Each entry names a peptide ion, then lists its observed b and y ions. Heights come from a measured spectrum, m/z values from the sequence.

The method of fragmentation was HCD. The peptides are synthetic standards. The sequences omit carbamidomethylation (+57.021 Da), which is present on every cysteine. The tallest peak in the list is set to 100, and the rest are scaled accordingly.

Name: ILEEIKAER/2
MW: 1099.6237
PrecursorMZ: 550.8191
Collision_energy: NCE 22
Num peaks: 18
175.119 16 y1
227.175 59 b2
304.162 5 y2
356.218 16 b3
373.214 7 y6^2
375.199 29 y3
437.735 100 y7^2
485.261 27 b4
494.277 92 y8^2
503.294 36 y4
598.345 16 b5
616.378 28 y5
726.440 3 b6
745.420 27 y6
797.477 2 b7
874.463 75 y7
926.519 10 b8
987.547 7 y8

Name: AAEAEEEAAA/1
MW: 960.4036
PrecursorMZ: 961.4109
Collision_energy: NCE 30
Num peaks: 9
143.081 17 b2
161.092 6 y2
272.124 97 b3
343.161 100 b4
472.204 56 b5
601.246 57 b6
730.289 30 b7
801.326 53 b8
872.363 13 b9

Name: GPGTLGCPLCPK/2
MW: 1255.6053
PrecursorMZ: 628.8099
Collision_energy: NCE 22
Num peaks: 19
155.081 9 b2
212.103 9 b3
244.166 39 y2
313.151 23 b4
404.196 14 y3
426.235 31 b5
483.256 6 b6
523.262 3 y9^2
551.773 3 y10^2
600.299 15 y11^2
614.333 37 y5
643.287 9 b7
774.364 20 y6
831.385 100 y7
853.424 8 b9
944.469 45 y8
1013.454 25 b10
1045.517 6 y9
1102.538 17 y10